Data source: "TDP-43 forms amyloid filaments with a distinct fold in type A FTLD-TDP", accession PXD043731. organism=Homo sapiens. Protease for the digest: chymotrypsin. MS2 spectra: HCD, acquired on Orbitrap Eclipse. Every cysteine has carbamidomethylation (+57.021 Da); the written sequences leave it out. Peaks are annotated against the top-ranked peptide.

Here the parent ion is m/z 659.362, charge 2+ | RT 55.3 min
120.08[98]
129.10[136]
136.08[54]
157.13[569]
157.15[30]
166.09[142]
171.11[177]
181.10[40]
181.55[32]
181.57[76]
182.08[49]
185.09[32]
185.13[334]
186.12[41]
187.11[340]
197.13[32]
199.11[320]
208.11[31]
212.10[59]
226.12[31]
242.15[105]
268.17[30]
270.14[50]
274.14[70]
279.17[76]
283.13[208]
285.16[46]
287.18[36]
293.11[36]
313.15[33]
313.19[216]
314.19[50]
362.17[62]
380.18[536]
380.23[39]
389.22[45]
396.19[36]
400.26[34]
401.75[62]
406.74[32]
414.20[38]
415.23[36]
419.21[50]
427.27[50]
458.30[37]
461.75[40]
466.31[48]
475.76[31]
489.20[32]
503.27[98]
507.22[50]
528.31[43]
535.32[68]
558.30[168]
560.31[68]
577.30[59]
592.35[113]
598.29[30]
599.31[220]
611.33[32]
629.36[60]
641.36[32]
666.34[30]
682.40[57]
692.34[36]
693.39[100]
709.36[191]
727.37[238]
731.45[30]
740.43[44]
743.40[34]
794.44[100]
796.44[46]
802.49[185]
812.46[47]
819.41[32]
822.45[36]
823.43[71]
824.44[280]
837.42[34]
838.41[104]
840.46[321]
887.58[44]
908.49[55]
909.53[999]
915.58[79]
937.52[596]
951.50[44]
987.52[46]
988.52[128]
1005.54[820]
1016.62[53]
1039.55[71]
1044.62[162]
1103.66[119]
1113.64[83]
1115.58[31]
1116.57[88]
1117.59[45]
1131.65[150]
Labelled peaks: 166.09 y1 +F, 279.17 y2 +L, 535.32 y4 +KQ, 592.35 y5 +G, 693.39 y6 +T, 794.44 y7 +T, 908.49 y8 +N, 1005.54 y9 +P, 503.27 y9^2, 185.13 b2 +AI, 313.19 b3 +Q, 1039.55 b10, 389.22 y3-18, 987.52 y9-18, 988.52 y9-17, 1115.58 y10-18, 1116.57 y10-17, 558.30 y10-18^2, 157.13 a2, 313.15 internal PNT, 414.20 internal PNTT, 415.23 internal TGKQ, 427.27 internal GKQL, 599.31 internal PNTTGK, 120.08 F immonium
Proposed peptide: AIQPNTTGKQLF (0.99)
Modified residues: none; Molecular formula: C59H96N16O18; Theoretical neutral mass: 1316.7089 Da; Bond coverage: 9 of 11; Stretches of unproven order: A1-I2, K9-Q10